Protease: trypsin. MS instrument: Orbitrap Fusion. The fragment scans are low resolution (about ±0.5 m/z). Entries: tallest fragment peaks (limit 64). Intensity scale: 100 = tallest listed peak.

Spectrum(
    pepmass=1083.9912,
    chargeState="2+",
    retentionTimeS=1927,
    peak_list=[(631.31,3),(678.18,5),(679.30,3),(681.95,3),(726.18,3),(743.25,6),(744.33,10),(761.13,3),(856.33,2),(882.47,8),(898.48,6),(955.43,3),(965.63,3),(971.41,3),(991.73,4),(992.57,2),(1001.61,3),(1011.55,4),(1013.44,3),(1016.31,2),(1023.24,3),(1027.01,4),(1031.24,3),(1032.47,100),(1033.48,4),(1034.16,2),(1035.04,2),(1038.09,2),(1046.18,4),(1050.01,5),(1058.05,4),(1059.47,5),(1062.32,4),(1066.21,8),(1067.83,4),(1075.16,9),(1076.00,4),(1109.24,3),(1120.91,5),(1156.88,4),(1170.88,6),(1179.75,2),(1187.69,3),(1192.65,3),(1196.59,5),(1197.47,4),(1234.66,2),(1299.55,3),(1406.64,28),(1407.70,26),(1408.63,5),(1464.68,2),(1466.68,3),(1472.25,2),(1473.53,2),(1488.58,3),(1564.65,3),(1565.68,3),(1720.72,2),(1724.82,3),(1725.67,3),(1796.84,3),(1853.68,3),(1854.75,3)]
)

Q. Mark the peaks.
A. 678.18 y6, 882.47 y8, 1011.55 y9, 1196.59 y11, 1406.64 y13, 1564.65 y15, 1724.82 y16, 898.48 y17^2, 1027.01 y20^2, 971.41 b10, 743.25 b8-18, 744.33 b8-17, 1720.72 b17-17, 1075.16 precursor-18^2, 1197.47 y11 13C, 1407.70 y13 13C, 1565.68 y15 13C, 1725.67 y16 13C

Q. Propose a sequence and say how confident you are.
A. NAGEAC(+57.02)GTPLNAEGFTFDPAK
Assignment confidence: very strong
Competing matches: none in contention

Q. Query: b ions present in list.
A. b10.

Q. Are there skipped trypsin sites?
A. No missed sites.

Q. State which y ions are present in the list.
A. y6, y8, y9, y11, y13, y15, y16, y17 and y20.